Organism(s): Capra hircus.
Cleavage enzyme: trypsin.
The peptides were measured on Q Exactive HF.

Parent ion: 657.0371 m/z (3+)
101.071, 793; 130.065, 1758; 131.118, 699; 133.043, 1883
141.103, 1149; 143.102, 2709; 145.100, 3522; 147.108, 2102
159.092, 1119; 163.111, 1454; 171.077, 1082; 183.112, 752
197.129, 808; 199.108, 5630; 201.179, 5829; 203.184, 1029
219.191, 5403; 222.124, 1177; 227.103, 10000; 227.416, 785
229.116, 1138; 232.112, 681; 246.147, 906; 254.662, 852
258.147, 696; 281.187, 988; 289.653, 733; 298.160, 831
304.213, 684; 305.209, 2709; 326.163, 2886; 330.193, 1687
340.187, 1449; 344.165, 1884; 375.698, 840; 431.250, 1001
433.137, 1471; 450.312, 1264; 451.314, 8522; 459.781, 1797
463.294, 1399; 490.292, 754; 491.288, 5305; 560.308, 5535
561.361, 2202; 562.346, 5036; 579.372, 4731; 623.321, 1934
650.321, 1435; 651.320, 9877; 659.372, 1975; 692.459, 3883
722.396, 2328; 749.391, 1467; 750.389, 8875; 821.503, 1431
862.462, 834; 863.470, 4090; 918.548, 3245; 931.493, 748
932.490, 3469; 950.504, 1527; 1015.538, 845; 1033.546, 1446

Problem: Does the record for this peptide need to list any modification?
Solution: Yes, the peptide has an iTRAQ 8-plex tag on the N-terminus, carbamidomethylation on C2 and an iTRAQ 8-plex tag on K11.

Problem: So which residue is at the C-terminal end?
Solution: K, that is, lysine.

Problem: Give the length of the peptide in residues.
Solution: Peptide length = 11 residues.

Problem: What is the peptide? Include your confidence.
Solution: (itraq8)-WC(cam)VLSTPEIQK(itraq8) (0.99)

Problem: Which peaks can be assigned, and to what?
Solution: 101.071: immonium Q, 133.043: immonium C(cam), 159.092: immonium W, 199.108: internal-TP, 227.103: internal-PE, 305.209: intact tag, 340.187: internal-PEI, 451.314: y1, 459.781: y5++, 463.294: a1, 491.288: b1, 561.361: y2-H2O, 562.346: y2-NH3, 579.372: y2, 623.321: a2, 651.320: b2, 692.459: y3, 722.396: a3, 750.389: b3, 821.503: y4, 863.470: b4, 918.548: y5, 932.490: b5-H2O, 950.504: b5, 1033.546: b6-H2O

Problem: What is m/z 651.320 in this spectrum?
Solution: The peak at m/z 651.320 is b2: the first 2 residues (WC), charge 1+.